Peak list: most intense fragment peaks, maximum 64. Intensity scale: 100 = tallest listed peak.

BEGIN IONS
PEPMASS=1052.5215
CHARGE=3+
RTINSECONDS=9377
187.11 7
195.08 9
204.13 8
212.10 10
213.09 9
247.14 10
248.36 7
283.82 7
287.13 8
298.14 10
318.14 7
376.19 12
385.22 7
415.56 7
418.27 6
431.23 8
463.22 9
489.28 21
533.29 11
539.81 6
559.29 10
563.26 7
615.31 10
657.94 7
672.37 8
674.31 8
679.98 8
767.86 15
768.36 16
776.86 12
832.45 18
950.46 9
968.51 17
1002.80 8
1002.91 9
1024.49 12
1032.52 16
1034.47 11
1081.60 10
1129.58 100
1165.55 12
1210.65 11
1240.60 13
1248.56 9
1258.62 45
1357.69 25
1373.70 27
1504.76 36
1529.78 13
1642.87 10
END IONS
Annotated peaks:
376.19	y3
489.28	y4
832.45	y7
1032.52	y9
1129.58	y10
1258.62	y11
1357.69	y12
1504.76	y13
431.23	b4
672.37	b6
950.46	b8
1165.55	b10
1240.60	y11-H2O
247.14	int. VF
287.13	int. QTG
298.14	int. EPA
318.14	int. PGY
559.29	int. PGYIQ
674.31	int. PGYIQD
Peptide call: LPGYIQDYSQTGQTVFVEPAETLEISNR (0.90)
Modifications: none; Elemental formula: C140H215N35O48; Theoretical neutral mass: 3154.5459 Da; Precursor mass error: -1.0 ppm; Cleavages seen: 12 of 27; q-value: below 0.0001; Taxon: Chlorobaculum tepidum; Precursor neutral mass: 3154.543 Da; Residues the ladder does not order: L1-Y4, I5-Q6, D7-Y8, S9-Q10, T11-V15, A20-E21, T22-E24, S26-R28

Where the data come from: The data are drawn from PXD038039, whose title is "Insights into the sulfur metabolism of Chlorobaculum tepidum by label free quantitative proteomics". Sample origin: Chlorobaculum tepidum TLS. Recorded for this sample: material: whole cell lysate; time: 20 hours post incubation. Proteolytic enzyme: trypsin. MS/MS fragmentation: HCD.